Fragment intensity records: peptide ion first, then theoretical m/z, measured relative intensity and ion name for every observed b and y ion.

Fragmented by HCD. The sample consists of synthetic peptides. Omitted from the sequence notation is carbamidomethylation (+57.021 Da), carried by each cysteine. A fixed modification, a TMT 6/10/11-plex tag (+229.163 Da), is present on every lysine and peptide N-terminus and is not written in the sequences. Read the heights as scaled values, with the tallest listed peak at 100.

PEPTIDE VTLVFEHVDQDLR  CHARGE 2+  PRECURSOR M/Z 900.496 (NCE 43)
175.119 28 y1
288.203 100 y2
329.239 33 b1
403.230 3 y3
430.286 36 b2
528.308 5 b7²⁺
531.289 30 y4
543.370 31 b3
577.842 1 b8²⁺
635.356 2 b9²⁺
642.439 29 b4
646.315 4 y5
699.385 2 b10²⁺
745.384 3 y6
789.507 14 b5
882.443 10 y7
918.550 22 b6
1011.485 2 y8
1055.609 3 b7
1158.554 5 y9
1257.622 2 y10
1370.706 2 y11
1471.754 4 y12

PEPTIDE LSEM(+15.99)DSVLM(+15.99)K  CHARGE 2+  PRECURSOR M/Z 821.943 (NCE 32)
343.254 100 b1
376.276 71 y1
430.286 36 b2
523.311 21 y2
559.329 59 b3
636.395 24 y3
706.364 7 b4
735.464 12 y4
821.391 59 b5
908.423 13 b6
937.523 12 y6
1007.492 21 b7
1084.558 3 y7
1120.576 16 b8
1213.601 2 y8
1267.611 4 b9
1300.633 8 y9

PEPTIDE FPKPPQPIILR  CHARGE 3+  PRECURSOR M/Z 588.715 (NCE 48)
175.119 57 y1
288.203 9 y2
377.239 60 b1
401.287 7 y3
416.278 100 b3²⁺
464.805 6 b4²⁺
467.298 5 y8²⁺
474.291 5 b2
514.371 3 y4
577.360 43 b6²⁺
611.424 27 y5
625.887 1 b7²⁺
645.927 3 y9²⁺
682.429 2 b8²⁺
694.453 7 y10²⁺
739.482 3 y6
831.549 2 b3
836.535 14 y7
933.588 36 y8

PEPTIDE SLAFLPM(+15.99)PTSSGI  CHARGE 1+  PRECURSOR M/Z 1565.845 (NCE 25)
317.202 2 b1
430.286 3 b2
501.323 9 b3
561.288 12 y6
648.392 25 b4
761.476 100 b5
805.376 55 y8
858.529 3 b6
918.460 9 y9
1005.564 19 b7
1065.529 2 y10
1136.566 1 y11
1203.665 3 b9
1249.650 2 y12
1290.697 3 b10
1377.729 3 b11
1434.750 2 b12

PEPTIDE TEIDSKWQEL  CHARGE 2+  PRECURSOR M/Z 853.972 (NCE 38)
132.102 4 y1
331.218 35 b1
389.203 1 y3
460.260 75 b2
566.834 44 b6²⁺
573.345 22 b3
659.874 34 b7²⁺
688.371 100 b4
723.903 51 b8²⁺
775.404 19 b5
788.425 42 b9²⁺
932.540 10 y5
1019.572 40 y6
1132.661 4 b6
1134.599 20 y7
1247.683 9 y8
1376.726 7 y9

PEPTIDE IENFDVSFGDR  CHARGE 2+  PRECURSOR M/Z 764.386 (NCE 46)
175.119 100 y1
290.146 5 y2
343.254 39 b1
347.167 10 y3
472.297 36 b2
494.236 10 y4
581.268 11 y5
586.340 42 b3
680.336 47 y6
733.408 10 b4
795.363 5 y7
848.435 63 b5
947.504 5 b6
1034.536 3 b7
1056.474 5 y9
1185.517 2 y10

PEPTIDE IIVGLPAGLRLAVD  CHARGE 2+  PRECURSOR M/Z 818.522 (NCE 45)
233.113 4 y2
343.254 100 b1
456.338 53 b2
555.407 23 b3
573.336 5 y5
610.408 6 b10²⁺
612.428 54 b4
725.512 42 b5
743.441 5 y7
814.478 2 y8
893.602 5 b7
911.531 13 y9
950.624 4 b8
1024.615 4 y10
1081.636 12 y11
1180.705 9 y12
1219.809 2 b10
1293.789 12 y13

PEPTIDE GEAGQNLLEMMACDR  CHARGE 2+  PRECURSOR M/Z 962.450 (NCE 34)
175.119 100 y1
287.192 15 b1
290.146 10 y2
416.234 67 b2
450.177 11 y3
487.271 28 b3
521.214 12 y4
544.293 21 b4
652.254 12 y5
672.351 30 b5
783.295 35 y6
786.394 37 b6
899.478 36 b7
912.337 18 y7
1012.562 26 b8
1025.421 20 y8
1138.505 11 y9
1141.605 36 b9
1252.548 13 y10
1272.646 17 b10
1403.686 11 b11
1437.628 22 y12
1474.723 7 b12
1508.665 14 y13
1749.781 7 b14